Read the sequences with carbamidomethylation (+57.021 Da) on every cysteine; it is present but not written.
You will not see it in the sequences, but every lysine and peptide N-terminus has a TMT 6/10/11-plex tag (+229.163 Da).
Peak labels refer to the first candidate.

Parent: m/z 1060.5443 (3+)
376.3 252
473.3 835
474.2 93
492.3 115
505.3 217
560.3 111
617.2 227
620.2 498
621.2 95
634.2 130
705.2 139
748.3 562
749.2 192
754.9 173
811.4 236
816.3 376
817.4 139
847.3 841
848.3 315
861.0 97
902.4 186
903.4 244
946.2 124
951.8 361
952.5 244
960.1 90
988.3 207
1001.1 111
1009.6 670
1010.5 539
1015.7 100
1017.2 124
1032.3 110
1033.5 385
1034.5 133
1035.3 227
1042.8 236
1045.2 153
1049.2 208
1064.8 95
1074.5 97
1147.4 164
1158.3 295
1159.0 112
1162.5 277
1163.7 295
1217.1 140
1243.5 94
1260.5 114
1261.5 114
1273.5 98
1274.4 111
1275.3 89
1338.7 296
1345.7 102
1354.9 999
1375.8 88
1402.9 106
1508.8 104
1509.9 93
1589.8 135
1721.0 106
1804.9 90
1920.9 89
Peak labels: 376.3 -> y1 +K, 505.3 -> y2 +E, 634.2 -> y3 +E, 748.3 -> y4 +N, 847.3 -> y5 +V, 1033.5 -> y7 +SV, 1162.5 -> y8 +E, 1261.5 -> y9 +V, 492.3 -> b2 +VY, 620.2 -> b3 +Q, 816.3 -> b5 +PV, 903.4 -> b6 +S, 1804.9 -> b14, 960.1 -> b15(2+) +N, 1009.6 -> b16(2+) +V, 1074.5 -> b17(2+) +E, 1217.1 -> b20(2+) +SVV, 1402.9 -> b23(2+) +NEE, 617.2 -> y3-NH3, 1243.5 -> y9-H2O, 1273.5 -> b9 or b21(2+), 621.2 -> b3 iso1, 749.2 -> y4 iso1, 817.4 -> b5 iso1, 848.3 -> y5 iso1, 1034.5 -> y7 iso1
Top hit: VYQPVSCPLSDLSENVESVVNEEK
Posterior probability: 99%
Elemental formula: C132[13C]8H225N31[15N]2O48S | Error: +0.0 ppm | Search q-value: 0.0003 | Protein match: Protein SCAF11 (SCAF11, Q99590) | Neutral mass: 3178.611 Da | Order not shown by the fragments: V1-Y2, P4-V5, C7-E14, S18-V19

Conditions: The sample comes from Homo sapiens. The study maps proteins near the angiotensin II type 1 receptor (AT1R) after stimulation with six ligands of different bias (full agonist, partial agonist, G protein-biased and beta-arrestin-biased agonists) at 90 s, 10 min and 60 min, using APEX peroxidase proximity labeling in receptor-overexpressing cells. Biotinylated proteins were enriched and quantified by multiplexed TMT proteomics, with four independent experiments per time point. Recorded for this sample: material: cells (streptavidin-enriched proximity-labeled proteins); genotype: doxycycline-inducible AT1R-APEX overexpression; extract: biotin-streptavidin enrichment; method: TMT multiplexed labeling, Orbitrap. Digestion of the proteins employed trypsin. Fragmentation was carried out by CID. Fragments were measured at unit resolution, so match them within 0.5 m/z.